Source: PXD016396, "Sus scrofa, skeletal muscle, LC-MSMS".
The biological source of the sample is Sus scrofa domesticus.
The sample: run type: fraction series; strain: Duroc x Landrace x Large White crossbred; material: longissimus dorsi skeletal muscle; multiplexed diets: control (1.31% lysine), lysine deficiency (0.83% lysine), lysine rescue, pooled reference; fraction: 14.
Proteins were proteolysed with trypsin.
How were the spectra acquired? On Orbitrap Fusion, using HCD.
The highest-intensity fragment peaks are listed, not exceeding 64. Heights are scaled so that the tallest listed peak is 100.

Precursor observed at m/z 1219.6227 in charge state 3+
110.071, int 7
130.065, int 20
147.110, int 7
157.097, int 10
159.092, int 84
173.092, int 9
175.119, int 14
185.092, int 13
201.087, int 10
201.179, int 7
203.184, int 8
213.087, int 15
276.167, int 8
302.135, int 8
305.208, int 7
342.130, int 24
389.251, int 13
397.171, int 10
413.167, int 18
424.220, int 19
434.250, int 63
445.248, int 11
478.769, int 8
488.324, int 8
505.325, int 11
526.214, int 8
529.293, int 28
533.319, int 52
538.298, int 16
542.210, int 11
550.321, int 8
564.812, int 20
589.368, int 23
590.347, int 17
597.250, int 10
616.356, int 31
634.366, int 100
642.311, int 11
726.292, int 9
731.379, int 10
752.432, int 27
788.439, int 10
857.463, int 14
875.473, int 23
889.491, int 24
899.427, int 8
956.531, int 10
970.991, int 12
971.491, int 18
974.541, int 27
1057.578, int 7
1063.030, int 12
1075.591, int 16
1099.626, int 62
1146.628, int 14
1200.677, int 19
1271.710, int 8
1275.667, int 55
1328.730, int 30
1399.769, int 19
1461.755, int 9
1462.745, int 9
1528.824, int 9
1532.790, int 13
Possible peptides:
1. (itraq8)-EVTPGSVTAEWAPSPDEAEAGATPLHYTVLTR [0.90]
Mods: an iTRAQ 8-plex tag on the N-terminus; Chemical formula: C155[13C]7H250N41[15N]O54; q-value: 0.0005; Neutral mass: 3655.846 Da
Ions assigned: b3 634.37 | imm W 159.09 | b1 434.25 | y9 1099.63 | b10 1275.67 | b2 533.32 | b3-H2O 616.36 | y12 1328.73 | y6 752.43 | b7 974.54 | y7 889.49 | int. PDE 342.13 | y5 589.37 | b6 875.47 | y13 1399.77 | y10 1200.68 | y18 2+ M+1 971.49 | int. PDEA 413.17 | b8 1075.59 | int. PD 213.09 | b9 1146.63 | y1 175.12 | b6-H2O 857.46 | int. PS 185.09 | y3 389.25 | b12 1532.79 | y18 2+ 970.99 | y20 2+ 1063.03 | int. PDEAE 542.21 | y7 2+ 445.25 | a2 505.33 | int. PSPDEA 597.25 | int. PSPD 397.17 | int. PS-CO 157.10 | b5 788.44 | b7-H2O 956.53 | int. AE 201.09 | int. TA 173.09 | b11 1461.76 | y14 1528.82 | int. TAE 302.14 | y9 2+ 550.32 | int. PSPDE 526.21 | y4 488.32 | y11 1271.71 | y2 276.17 | imm H 110.07 | b8-H2O 1057.58